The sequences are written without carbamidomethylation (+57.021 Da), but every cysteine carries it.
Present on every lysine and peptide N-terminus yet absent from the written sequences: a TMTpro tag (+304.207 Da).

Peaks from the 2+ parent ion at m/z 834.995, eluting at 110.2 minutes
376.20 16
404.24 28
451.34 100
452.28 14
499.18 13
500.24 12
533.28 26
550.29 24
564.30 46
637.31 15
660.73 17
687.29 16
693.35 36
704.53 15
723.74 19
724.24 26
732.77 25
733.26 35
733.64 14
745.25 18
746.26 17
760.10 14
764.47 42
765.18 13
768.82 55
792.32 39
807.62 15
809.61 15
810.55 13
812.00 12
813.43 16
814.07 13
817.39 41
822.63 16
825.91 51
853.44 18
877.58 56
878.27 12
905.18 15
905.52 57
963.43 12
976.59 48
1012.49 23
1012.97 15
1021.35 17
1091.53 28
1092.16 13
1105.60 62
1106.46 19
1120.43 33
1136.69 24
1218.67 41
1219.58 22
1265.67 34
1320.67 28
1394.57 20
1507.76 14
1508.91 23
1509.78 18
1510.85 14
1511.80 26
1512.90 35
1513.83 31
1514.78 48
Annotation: 376.20 is a1+, 404.24 is b1+, 451.34 is y1+, 452.28 is y1+ M+1, 533.28 is b2+, 564.30 is y2+, 693.35 is b3+ or y3+, 764.47 is y4+, 792.32 is b4+, 825.91 is precursor-H2O++, 877.58 is y5+, 905.52 is b5+, 976.59 is y6+, 1105.60 is b7+, 1106.46 is b7+ M+1, 1136.69 is y7+, 1218.67 is b8+, 1219.58 is b8+ M+1, 1265.67 is y8+
Candidate: VECVLAELK
Confidence in the match: almost certain, 99%
Modifications: only the fixed ones | Calculated monoisotopic mass: 1667.9777 Da | Share of listed intensity explained: 45% | Bond coverage: 7 of 8 | Species: Homo sapiens | Order not fixed by the main ion series: A6-E7

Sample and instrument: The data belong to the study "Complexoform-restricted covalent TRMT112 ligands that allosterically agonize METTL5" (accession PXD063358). This sample is of Homo sapiens origin. Recorded for this sample: strain: Ramos; material: cells; extract: streptavidin enrichment of probe-labelled proteins (protein-directed ABPP); method: TMT multiplex, MS3, Orbitrap; multiplexed conditions: DMSO or competitors FWG-1A, FWG-1B, FWG-2A, FWG-2B (50 µM, 3 h) followed by alkyne probes FWG-3A, FWG-3B, FWG-4A, FWG-4B (10 µM, 1 h); fraction: 07. Digestion of the proteins employed trypsin. Spectra were acquired by CID fragmentation. Expect fragment mass errors of up to 0.5 m/z.